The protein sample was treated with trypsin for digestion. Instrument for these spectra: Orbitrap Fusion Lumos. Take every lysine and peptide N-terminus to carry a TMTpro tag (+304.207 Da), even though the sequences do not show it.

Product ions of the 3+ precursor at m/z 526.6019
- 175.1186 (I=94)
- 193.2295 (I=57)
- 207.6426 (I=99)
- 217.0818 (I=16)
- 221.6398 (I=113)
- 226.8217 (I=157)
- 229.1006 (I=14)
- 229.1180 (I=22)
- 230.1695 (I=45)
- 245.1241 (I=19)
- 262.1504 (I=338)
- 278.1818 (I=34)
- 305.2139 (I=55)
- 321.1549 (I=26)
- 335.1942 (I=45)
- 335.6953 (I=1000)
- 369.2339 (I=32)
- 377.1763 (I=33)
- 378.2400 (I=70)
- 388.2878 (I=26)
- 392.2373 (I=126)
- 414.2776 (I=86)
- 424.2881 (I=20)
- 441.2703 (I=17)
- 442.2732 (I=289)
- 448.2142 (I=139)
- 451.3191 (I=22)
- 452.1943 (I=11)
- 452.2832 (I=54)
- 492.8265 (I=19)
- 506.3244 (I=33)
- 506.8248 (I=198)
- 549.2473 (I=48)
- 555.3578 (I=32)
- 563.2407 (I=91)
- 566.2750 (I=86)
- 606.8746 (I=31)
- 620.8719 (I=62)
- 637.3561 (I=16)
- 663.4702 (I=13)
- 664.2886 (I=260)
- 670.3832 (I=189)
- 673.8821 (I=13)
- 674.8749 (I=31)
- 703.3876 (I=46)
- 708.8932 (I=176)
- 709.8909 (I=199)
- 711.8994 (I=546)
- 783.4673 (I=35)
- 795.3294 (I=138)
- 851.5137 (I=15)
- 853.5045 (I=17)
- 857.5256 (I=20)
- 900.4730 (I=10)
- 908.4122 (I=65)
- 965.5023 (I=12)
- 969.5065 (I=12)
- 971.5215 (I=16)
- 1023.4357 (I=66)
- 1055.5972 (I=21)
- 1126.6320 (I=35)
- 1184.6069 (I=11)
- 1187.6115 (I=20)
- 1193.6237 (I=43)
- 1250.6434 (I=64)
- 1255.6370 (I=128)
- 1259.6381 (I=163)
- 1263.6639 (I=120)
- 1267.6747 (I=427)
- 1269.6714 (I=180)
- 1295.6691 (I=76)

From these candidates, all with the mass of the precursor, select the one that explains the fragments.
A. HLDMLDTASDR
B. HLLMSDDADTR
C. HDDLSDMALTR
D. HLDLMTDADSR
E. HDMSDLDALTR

D. Matching the b and y ions to the spectrum gives 12 for A, 7 for B, 3 for C, 17 for D and 3 for E.

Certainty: firm
Fragment matches: 175.12 is y1 | 217.08 is int(TD) | 221.64 is b1 2+ | 229.12 is int(LD) | 245.12 is y2-NH3 | 262.15 is y2 | 278.18 is b2 2+ | 305.21 is cleaved tag | 335.70 is b3 2+ | 377.18 is y3 | 392.24 is b4 2+ | 414.28 is a1 | 442.27 is b1 | 448.21 is y4 | 555.36 is b2 | 563.24 is y5 | 664.29 is y6 | 670.38 is b3 | 783.47 is b4 | 795.33 is y7 | 908.41 is y8 | 1023.44 is y9